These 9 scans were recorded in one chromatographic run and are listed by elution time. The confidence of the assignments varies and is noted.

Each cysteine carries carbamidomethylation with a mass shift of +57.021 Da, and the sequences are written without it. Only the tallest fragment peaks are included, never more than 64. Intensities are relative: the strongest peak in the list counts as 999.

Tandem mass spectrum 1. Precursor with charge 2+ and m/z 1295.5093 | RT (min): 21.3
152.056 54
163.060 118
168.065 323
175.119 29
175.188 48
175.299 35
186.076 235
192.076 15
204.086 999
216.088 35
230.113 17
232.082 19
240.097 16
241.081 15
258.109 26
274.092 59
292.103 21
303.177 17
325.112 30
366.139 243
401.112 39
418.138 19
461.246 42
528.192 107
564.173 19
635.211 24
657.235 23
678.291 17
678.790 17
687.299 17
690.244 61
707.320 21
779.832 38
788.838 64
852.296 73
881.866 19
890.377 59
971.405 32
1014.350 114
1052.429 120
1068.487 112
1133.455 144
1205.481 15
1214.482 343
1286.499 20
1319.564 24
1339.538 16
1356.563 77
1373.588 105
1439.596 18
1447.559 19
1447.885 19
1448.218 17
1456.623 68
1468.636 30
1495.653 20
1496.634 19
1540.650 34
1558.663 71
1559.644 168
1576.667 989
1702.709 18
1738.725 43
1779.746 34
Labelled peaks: HexNAc-2H2O oxonium = 168.065, y1 = 175.119, HexNAc-H2O oxonium = 186.076, HexNAc oxonium = 204.086, a2 = 230.113, b2-H2O = 240.097, b2-NH3 = 241.081, b2 = 258.109, y2 = 303.177, HexHexNAc oxonium = 366.139, b3-NH3 = 401.112, b3 = 418.138, y4 = 461.246, Hex2HexNAc oxonium = 528.192, b4-NH3 = 564.173, b5-NH3 = 635.211, Y0^2+ = 687.299, Y1^2+ = 788.838, Y2^2+ = 890.377, Y3^2+ = 971.405, Y4^2+ = 1052.429, Y5^2+ = 1133.455, Y0 = 1373.588, Y1 = 1576.667, Y2 = 1779.746
Assignment: QECYAFNGTQR, glycosylated (about 1216 Da of glycan, composition uncertain)
Assignment confidence: fairly high, 90%

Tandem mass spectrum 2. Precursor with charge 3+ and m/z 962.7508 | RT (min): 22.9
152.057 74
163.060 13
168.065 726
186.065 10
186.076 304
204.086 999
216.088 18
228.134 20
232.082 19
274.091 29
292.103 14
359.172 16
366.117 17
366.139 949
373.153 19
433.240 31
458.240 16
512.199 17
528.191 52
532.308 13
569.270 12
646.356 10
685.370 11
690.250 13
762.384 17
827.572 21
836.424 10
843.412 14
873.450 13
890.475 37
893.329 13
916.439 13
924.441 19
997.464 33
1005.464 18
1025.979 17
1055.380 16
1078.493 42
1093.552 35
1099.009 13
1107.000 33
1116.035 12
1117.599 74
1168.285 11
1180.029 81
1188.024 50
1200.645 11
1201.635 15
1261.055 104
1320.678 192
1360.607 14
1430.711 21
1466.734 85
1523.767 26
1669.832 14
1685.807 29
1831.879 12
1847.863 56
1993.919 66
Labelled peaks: HexNAc-2H2O oxonium = 168.065, HexNAc-H2O oxonium = 186.076, HexNAc oxonium = 204.086, b2 = 228.134, internal PFN = 359.172, HexHexNAc oxonium = 366.139, y4 = 433.240, internal PFNV = 458.240, HexHexNAcFuc oxonium = 512.199, Hex2HexNAc oxonium = 528.191, y5 = 532.308, b5-NH3 = 569.270, y6 = 646.356, b6 = 685.370, Y2^2+ = 762.384, Y3^2+ = 843.412, y8-NH3 = 873.450, y8 = 890.475, Y4^2+ = 924.441, Y5^2+ = 1005.464, Y0 = 1117.599, Y1 = 1320.678, Y1+Fuc = 1466.734, Y2 = 1523.767, Y2+Fuc = 1669.832, Y3 = 1685.807, Y4 = 1847.863
Assignment: VQPFNVTQGK plus an N-glycan near 1769 Da; its composition is open
Assignment confidence: fairly high, 90%

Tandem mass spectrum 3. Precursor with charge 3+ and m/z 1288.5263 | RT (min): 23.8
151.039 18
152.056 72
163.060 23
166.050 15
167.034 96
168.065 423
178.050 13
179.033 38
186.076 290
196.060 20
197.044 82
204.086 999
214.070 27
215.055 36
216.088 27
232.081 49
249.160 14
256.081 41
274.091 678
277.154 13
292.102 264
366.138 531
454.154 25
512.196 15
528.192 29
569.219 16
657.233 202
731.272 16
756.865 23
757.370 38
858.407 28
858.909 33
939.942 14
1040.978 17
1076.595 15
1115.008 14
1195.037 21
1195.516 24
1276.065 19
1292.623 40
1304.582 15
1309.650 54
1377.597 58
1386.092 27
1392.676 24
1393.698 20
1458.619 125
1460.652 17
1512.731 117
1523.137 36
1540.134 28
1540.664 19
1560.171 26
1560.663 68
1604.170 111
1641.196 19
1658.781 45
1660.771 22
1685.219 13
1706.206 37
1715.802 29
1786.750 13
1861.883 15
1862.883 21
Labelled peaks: HexNAc-2H2O oxonium = 168.065, HexNAc-H2O oxonium = 186.076, HexNAc oxonium = 204.086, a2 = 249.160, NeuAc-H2O oxonium = 274.091, b2 = 277.154, NeuAc oxonium = 292.102, HexHexNAc oxonium = 366.138, HexHexNAcFuc oxonium = 512.196, Hex2HexNAc oxonium = 528.192, HexHexNAcNeuAc oxonium = 657.233, Y1^2+ = 756.865, y7 = 757.370, Y2^2+ = 858.407, Y2^2+ iso1 = 858.909, Y0 = 1309.650, Y1 = 1512.731, Y1+Fuc = 1658.781, Y2 = 1715.802, Y2+Fuc = 1861.883, Y2+Fuc iso1 = 1862.883
Assignment: YLYLASN[Glycan:HexNAc5Hex5Fuc1NeuAc2]HSNK
Assignment confidence: fairly high, 90%
Theoretical neutral mass: 3862.5560 Da
Precursor mass error: +0.3 ppm
Order not fixed by the main ion series: Y1-L2, Y3-L4, A5-K11

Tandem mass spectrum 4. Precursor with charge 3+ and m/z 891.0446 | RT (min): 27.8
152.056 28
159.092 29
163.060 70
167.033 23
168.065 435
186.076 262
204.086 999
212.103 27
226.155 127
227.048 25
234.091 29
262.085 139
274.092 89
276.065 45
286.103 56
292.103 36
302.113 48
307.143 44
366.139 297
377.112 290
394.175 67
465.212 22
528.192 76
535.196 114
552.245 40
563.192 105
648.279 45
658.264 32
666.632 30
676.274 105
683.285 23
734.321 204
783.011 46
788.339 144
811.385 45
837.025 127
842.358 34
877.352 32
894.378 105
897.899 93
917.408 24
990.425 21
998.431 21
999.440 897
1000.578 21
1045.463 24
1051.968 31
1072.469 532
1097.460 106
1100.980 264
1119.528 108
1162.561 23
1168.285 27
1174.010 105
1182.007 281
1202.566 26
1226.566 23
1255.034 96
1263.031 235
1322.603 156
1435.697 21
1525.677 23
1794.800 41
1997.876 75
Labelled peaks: imm. W = 159.092, HexNAc-2H2O oxonium = 168.065, HexNAc-H2O oxonium = 186.076, HexNAc oxonium = 204.086, internal PN = 212.103, internal PK = 226.155, a2 = 234.091, b2 = 262.085, internal CD = 276.065, internal DW = 302.113, y2 = 307.143, HexHexNAc oxonium = 366.139, b3 = 377.112, y3 = 394.175, y4 = 465.212, Hex2HexNAc oxonium = 528.192, a4 = 535.196, y5 = 552.245, b4 = 563.192, a5 = 648.279, b5-H2O = 658.264, Y1^3+ = 666.632, b5 = 676.274, y6 = 683.285, Y2^3+ = 734.321, Y2+Fuc^3+ = 783.011, Y3^3+ = 788.339, Y4^3+ = 842.358, y8-NH3 = 877.352, y8 = 894.378, Y0^2+ = 897.899, Y1^2+ = 999.440, Y1+Fuc^2+ = 1072.469, Y2^2+ = 1100.980, y10 = 1119.528, Y2+Fuc^2+ = 1174.010, Y3^2+ = 1182.007, Y4^2+ = 1263.031, Y0 = 1794.800, Y1 = 1997.876
Assignment: TCDWLPKPNMSASCK, glycosylated (about 876 Da of glycan, composition uncertain)
Assignment confidence: fairly high, 90%

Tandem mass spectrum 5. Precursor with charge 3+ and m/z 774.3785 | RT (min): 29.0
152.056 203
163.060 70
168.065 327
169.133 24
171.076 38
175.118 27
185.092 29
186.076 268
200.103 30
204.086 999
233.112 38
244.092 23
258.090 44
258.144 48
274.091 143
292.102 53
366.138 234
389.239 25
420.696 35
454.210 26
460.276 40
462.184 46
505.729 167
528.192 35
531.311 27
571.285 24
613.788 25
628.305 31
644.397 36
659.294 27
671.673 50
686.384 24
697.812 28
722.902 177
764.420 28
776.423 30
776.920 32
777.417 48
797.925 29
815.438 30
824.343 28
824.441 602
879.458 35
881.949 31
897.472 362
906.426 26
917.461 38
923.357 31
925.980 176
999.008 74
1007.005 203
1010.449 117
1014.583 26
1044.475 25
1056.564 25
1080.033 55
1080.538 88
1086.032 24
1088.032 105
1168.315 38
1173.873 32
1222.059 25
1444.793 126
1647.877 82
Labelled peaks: HexNAc-2H2O oxonium = 168.065, HexNAc-H2O oxonium = 186.076, HexNAc oxonium = 204.086, y2-H2O = 258.144, HexHexNAc oxonium = 366.138, y3 = 389.239, y4 = 460.276, Hex2HexNAc oxonium = 528.192, y5 = 531.311, y6 = 644.397, Y3^3+ = 671.673, Y0^2+ = 722.902, Y1^2+ = 824.441, b8-NH3 = 897.472, Y2^2+ = 925.980, Y2+Fuc^2+ = 999.008, Y3^2+ = 1007.005, y9 = 1014.583, b10 = 1056.564, Y4^2+ = 1088.032, Y0 = 1444.793, Y1 = 1647.877
Assignment: NSTKQEILAALEK with an N-glycan of about 876 Da, composition not settled
Assignment confidence: fairly high, 90%

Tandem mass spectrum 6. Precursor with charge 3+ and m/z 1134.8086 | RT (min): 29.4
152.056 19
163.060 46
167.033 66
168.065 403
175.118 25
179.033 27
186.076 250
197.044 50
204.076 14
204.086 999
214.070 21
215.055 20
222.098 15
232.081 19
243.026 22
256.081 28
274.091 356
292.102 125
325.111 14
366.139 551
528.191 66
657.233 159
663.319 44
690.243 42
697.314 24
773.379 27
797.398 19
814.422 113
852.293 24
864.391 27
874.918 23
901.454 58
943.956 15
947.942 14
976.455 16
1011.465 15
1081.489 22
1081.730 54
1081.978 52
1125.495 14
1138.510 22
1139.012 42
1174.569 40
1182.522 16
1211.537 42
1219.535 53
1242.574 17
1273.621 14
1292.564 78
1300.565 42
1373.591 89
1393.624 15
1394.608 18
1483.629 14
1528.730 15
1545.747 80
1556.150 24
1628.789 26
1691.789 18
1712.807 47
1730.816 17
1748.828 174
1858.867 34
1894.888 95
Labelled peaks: HexNAc-2H2O oxonium = 168.065, y1 = 175.118, HexNAc-H2O oxonium = 186.076, HexNAc oxonium = 204.086, NeuAc-H2O oxonium = 274.091, NeuAc oxonium = 292.102, HexHexNAc oxonium = 366.139, Hex2HexNAc oxonium = 528.191, HexHexNAcNeuAc oxonium = 657.233, Y0^2+ = 773.379, y7-NH3 = 797.398, y7 = 814.422, Y1^2+ = 874.918, y8 = 901.454, Y1+Fuc^2+ = 947.942, Y2^2+ = 976.455, Y4^2+ = 1138.510, Y4^2+ iso1 = 1139.012, y10 = 1174.569, Y5^2+ = 1219.535, Y0 = 1545.747, Y1 = 1748.828, Y1+Fuc = 1894.888
Assignment: N[Glycan:HexNAc3Hex5Fuc1NeuAc1]GTVCLSPPCTLAR
Assignment confidence: fairly high, 90%
Theoretical neutral mass: 3401.3995 Da
Precursor mass error: +1.3 ppm
Order not fixed by the main ion series: N1-V4, C5-L6, P8-A13

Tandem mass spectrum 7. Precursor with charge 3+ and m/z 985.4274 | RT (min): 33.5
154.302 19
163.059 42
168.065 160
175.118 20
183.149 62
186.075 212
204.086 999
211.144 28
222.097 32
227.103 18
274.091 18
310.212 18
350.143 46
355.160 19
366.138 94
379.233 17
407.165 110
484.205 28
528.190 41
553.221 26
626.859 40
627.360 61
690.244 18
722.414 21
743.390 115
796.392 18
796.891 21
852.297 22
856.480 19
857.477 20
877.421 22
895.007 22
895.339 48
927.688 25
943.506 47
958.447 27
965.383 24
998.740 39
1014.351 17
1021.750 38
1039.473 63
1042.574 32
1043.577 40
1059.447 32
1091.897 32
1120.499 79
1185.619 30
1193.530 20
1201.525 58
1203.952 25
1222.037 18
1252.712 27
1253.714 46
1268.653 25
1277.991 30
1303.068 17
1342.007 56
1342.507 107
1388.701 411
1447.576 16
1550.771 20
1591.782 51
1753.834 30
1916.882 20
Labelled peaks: HexNAc-2H2O oxonium = 168.065, y1 = 175.118, HexNAc-H2O oxonium = 186.075, HexNAc oxonium = 204.086, HexHexNAc oxonium = 366.138, Hex2HexNAc oxonium = 528.190, y6 = 722.414, Y2^2+ = 796.392, Y2^2+ iso1 = 796.891, Y3^2+ = 877.421, Y4^2+ = 958.447, Y5^2+ = 1039.473, Y0 = 1185.619, Y1 = 1388.701, Y2 = 1591.782, Y3 = 1753.834
Assignment: SYNVTSVLFR, glycosylated (about 1769 Da of glycan, composition uncertain)
Assignment confidence: fairly high, 90%

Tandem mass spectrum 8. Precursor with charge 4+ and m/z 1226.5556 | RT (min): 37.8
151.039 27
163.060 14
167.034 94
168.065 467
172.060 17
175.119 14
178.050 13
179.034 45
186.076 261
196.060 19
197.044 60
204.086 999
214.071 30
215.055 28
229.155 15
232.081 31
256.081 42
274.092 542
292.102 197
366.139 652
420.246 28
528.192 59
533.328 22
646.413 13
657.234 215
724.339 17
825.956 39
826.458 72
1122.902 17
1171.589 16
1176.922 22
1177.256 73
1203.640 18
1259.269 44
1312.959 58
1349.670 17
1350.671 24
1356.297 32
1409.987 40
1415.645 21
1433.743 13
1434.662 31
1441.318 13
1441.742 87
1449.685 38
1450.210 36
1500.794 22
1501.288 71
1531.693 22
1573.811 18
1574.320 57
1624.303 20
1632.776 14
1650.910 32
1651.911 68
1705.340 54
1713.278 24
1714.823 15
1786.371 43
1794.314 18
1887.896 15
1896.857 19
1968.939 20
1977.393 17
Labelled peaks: nothing assigned
Assignment: none found

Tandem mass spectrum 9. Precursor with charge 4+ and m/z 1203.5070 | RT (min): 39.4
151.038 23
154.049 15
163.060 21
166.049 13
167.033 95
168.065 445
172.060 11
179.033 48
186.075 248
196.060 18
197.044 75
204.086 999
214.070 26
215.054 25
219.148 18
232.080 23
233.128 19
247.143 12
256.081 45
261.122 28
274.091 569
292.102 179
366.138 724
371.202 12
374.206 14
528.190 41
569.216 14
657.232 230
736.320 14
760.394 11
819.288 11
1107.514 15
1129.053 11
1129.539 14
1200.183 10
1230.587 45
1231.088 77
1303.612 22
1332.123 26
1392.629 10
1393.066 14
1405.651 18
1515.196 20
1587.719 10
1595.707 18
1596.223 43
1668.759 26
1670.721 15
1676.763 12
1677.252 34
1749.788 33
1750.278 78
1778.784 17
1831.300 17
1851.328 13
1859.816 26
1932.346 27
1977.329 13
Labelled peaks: HexNAc-2H2O oxonium = 168.065, HexNAc-H2O oxonium = 186.075, HexNAc oxonium = 204.086, a2 = 219.148, internal PY-CO = 233.128, b2 = 247.143, internal PY = 261.122, NeuAc-H2O oxonium = 274.091, NeuAc oxonium = 292.102, HexHexNAc oxonium = 366.138, y3 = 371.202, internal PYI = 374.206, Hex2HexNAc oxonium = 528.190, HexHexNAcNeuAc oxonium = 657.232, y6 = 736.320, y10 = 1107.514, Y0^2+ = 1129.053, Y1^2+ = 1230.587, Y1^2+ iso1 = 1231.088, y12-NH3 = 1303.612, Y2^2+ = 1332.123
Assignment: VFPYISVMVNN[Glycan:HexNAc5Hex5Fuc1NeuAc2]GSLSYDHSK
Assignment confidence: fairly high, 90%
Theoretical neutral mass: 4809.9982 Da
Precursor mass error: +0.1 ppm
Order not fixed by the main ion series: V1-F2, P3-N10, N11-L14, S15-D17, H18-K20

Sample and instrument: Tissue samples come in paired C and N pieces from nine donors (G2–G10), possibly cancer and adjacent normal tissue. Plasma and RB samples were processed in triplicate with additional pretreatment variants (SMSC, RPR). Digest: trypsin. The method of fragmentation was HCD.